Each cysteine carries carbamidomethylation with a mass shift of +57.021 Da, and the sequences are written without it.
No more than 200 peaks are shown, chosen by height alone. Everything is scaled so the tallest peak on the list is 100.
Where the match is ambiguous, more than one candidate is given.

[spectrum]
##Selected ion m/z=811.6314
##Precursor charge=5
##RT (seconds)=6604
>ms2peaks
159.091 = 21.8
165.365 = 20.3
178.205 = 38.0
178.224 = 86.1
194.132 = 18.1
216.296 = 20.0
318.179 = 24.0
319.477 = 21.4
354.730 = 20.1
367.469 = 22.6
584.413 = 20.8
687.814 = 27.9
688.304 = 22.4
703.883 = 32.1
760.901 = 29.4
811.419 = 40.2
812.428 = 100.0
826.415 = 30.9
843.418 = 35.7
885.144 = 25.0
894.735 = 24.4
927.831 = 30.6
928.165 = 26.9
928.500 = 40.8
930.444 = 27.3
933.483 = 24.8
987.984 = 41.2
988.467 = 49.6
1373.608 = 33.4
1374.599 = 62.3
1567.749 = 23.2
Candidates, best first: {"K(gg)LTPELFDSQPDLLHQLVTLMNPNTLMSHGVPVVR": "low, 60%"}
Ion assignments: 703.88: y13^2+, 760.90: y14^2+, 826.42: y15^2+, 927.83: y25^3+, 928.17: y25^3+ M+1, 928.50: y25^3+ M+2, 933.48: y17^2+

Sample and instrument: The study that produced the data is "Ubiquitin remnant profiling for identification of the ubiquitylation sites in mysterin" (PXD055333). This one is from Homo sapiens. The sample: strain: HEK293T; material: cells; genotype: mysterin RING finger mutant (H4014N) overexpression; extract: K-ε-GG ubiquitin remnant peptide enrichment. The protease here was trypsin. The instrument was Orbitrap Fusion Lumos, and the fragmentation method was HCD.